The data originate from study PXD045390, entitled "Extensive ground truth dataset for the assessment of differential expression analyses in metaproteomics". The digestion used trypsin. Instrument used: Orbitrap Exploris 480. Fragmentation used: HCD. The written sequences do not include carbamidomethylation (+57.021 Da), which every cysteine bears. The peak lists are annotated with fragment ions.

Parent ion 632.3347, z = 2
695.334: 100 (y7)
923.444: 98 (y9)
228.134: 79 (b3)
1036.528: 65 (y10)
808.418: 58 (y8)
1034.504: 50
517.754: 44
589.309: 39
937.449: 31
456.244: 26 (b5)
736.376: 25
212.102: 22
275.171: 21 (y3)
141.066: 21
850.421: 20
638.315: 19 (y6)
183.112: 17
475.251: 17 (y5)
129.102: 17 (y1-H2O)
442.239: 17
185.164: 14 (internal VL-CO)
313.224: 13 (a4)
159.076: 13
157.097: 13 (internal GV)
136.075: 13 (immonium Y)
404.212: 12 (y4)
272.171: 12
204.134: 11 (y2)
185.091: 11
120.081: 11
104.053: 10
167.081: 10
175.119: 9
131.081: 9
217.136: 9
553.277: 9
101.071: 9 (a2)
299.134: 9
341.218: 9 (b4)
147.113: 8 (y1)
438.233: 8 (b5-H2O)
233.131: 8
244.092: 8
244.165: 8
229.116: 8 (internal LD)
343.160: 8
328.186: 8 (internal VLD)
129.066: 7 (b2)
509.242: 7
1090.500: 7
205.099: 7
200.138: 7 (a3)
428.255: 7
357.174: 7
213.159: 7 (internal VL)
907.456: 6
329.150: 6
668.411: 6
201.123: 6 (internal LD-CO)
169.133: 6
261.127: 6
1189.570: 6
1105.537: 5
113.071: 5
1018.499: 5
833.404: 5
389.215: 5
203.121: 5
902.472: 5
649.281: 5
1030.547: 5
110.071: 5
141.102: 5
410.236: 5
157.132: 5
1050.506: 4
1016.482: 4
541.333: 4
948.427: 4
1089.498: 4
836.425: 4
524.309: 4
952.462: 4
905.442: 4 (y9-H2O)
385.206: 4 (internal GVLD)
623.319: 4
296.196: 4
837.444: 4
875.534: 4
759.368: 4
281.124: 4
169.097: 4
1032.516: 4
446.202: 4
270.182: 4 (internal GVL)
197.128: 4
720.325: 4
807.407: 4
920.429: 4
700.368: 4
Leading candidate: AGVLDIGYAEAGK
Estimated probability: 0.99
Elemental formula: C56H90N14O19
Calculated monoisotopic mass: 1262.6507 Da
Matched intensity: 51%
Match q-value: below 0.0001
Neutral mass: 1262.655 Da